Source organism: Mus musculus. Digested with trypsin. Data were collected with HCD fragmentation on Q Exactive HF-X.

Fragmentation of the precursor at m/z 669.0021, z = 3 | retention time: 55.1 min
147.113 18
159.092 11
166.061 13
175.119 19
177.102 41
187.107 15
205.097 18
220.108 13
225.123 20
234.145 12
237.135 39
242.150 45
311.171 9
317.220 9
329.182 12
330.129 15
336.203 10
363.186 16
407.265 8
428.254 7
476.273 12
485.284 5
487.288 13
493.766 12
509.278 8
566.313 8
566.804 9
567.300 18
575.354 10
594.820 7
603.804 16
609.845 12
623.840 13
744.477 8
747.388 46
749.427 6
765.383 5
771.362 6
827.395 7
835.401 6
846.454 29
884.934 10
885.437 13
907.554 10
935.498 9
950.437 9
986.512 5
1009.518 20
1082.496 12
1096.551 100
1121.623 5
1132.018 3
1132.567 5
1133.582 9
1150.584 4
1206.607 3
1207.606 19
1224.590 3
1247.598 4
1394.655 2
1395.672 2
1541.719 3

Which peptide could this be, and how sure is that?
VHVQFFDDSPTRGWVSK, 99%

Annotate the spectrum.
147.113 -> y_1, 159.092 -> imm W, 234.145 -> y_2, 237.135 -> b_2, 336.203 -> b_3, 509.278 -> y_9(2+), 771.362 -> y_13(2+), 835.401 -> y_14(2+), 884.934 -> y_15(2+), 885.437 -> y_15(2+) 13C, 1132.567 -> y_10, 1247.598 -> y_11, 1394.655 -> y_12, 1541.719 -> y_13
Probably mixed in: IQSYVGDVLSEK, charge 2, m/z 669.35; its peaks: 242.150 -> b_2, 329.182 -> b_3, 363.186 -> y_3, 476.273 -> y_4, 747.388 -> y_7, 846.454 -> y_8, 1009.518 -> y_9, 1096.551 -> y_10